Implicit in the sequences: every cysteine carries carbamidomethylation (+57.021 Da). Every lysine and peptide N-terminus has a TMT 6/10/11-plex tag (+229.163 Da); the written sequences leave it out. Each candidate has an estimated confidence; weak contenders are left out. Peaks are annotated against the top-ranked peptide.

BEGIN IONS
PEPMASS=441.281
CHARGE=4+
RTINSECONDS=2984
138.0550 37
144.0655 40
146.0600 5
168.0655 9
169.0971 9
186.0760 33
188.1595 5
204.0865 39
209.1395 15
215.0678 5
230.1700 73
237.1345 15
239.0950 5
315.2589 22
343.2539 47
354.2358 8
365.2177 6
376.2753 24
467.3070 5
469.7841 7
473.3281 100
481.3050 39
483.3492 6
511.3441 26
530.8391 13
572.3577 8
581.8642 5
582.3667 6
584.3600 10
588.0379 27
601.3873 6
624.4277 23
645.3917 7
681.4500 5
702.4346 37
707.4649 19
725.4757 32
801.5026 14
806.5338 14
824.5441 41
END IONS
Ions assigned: y2 473.33; cleaved tag 230.17; b1 343.25; b6 824.54; b7²⁺ 481.31; y4 702.43; b5 725.48; parent³⁺ 588.04; b3 511.34; y1 376.28; b4 624.43; a1 315.26; b5-H2O 707.46; internal VH 237.13; internal VH-CO 209.14; y5 801.50; b6-H2O 806.53; b8²⁺ 530.84; y3-NH3 584.36; internal PA 169.10; b9-H2O²⁺ 572.36; b10²⁺ 645.39; y6²⁺ 469.78; y3 601.39; a3 483.35
Sequence: LPALTVHVTQPK
ID confidence: high
Chemical formula: C76[13C]8H142N18[15N]2O20; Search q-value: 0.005; From protein: Prosaposin (PSAP, P07602); Protein positions: 393-404; Species: Homo sapiens; Precursor neutral mass: 1761.095 Da; Order not shown by the fragments: P2-A3

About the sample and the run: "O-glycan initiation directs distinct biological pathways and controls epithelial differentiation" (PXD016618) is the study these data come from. Organism of origin: Homo sapiens. Sample conditions: run type: fraction series; strain: HaCaT; material: keratinocyte cell line; extract: Jacalin lectin enriched desialylated O-glycopeptides; method: TMT10plex, Orbitrap Fusion, HCD/ETD; mixed conditions: wild type, GALNT1 knockout, GALNT2 knockout, GALNT3 knockout (three clones each); fraction: high pH fraction 8. The protease used was trypsin.